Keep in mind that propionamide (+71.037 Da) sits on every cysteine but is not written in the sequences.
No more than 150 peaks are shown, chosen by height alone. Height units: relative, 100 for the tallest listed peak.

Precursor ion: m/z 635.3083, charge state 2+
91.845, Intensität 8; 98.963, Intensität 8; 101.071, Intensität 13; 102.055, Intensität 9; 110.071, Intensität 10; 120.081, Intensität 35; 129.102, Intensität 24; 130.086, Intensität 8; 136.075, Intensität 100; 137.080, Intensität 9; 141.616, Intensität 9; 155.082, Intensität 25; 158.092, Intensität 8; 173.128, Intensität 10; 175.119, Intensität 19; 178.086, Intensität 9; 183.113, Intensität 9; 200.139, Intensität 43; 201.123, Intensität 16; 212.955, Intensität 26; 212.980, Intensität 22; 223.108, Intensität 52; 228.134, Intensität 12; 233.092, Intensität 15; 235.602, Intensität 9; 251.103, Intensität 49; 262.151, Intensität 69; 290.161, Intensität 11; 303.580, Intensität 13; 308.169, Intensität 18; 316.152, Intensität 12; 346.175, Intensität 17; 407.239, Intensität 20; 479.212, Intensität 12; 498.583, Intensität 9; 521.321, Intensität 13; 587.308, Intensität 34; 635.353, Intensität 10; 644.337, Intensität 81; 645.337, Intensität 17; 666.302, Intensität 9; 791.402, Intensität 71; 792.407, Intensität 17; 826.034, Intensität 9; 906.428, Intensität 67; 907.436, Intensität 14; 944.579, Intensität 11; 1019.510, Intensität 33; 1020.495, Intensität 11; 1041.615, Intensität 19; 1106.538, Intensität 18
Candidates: {"YSLDFGPLDSR": "99%"}
Elemental formula: C57H84N14O19
Calculated mass: 1268.6037 Da
Precursor error: -1.3 ppm
Explained intensity: 69%
Taxon: Bos taurus
Observed mass: 1268.602 Da
Peak assignments:
ion	m/z
immonium Y	136.08
y_6	644.34
y_7	791.40
y_2	262.15
y_8	906.43
a_2	223.11
b_2	251.10
immonium F	120.08
y_5	587.31
y_9	1019.51
internal GP	155.08
y_1	175.12
y_10	1106.54
y_7 isotope	792.41
y_6 isotope	645.34
b_3-H2O	346.18
internal SL	201.12
b_2-H2O	233.09
y_8 isotope	907.44
internal SLD	316.15
b_4	479.21
internal SL-CO	173.13
immonium Y isotope	137.08
internal SL-H2O	183.11
y_1-NH3	158.09

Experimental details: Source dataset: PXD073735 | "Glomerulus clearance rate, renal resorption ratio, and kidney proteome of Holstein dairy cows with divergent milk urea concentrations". The analysed material came from Bos taurus. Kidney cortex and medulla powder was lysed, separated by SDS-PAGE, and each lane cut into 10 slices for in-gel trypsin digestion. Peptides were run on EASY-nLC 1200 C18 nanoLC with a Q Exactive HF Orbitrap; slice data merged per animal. Sample details: strain: German Holstein; material: kidney cortex and medulla; medium: total mixed ration, 15% crude protein. Cleavage enzyme: trypsin. These spectra were measured on Q Exactive HF.